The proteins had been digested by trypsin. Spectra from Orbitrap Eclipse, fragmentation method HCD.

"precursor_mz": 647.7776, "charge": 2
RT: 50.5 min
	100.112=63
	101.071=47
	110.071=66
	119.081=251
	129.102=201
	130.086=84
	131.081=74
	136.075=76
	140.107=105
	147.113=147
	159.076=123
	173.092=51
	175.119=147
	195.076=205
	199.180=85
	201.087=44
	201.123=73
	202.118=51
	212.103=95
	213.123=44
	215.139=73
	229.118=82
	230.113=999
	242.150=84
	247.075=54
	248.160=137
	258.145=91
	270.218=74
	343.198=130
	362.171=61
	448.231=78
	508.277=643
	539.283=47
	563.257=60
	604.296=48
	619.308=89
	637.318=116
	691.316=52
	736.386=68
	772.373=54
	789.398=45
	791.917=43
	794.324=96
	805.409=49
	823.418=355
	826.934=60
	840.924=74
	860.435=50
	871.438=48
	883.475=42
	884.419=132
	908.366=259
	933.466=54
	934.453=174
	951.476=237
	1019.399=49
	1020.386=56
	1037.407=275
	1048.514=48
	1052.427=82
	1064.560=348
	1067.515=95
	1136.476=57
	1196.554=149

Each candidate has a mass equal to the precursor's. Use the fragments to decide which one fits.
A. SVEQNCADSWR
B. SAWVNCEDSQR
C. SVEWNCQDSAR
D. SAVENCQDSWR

Candidate D: SAVENCQDSWR.

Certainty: high
Assignments: immonium Q (101.07) | a2 (131.08) | b2 (159.08) | y1 (175.12) | b3 (258.15) | y3 (448.23) | y4 (563.26) | y5 (691.32) | y6 (794.32) | y7 (908.37) | y8-H2O (1019.40) | y8-NH3 (1020.39) | y8 (1037.41) | y9 (1136.48)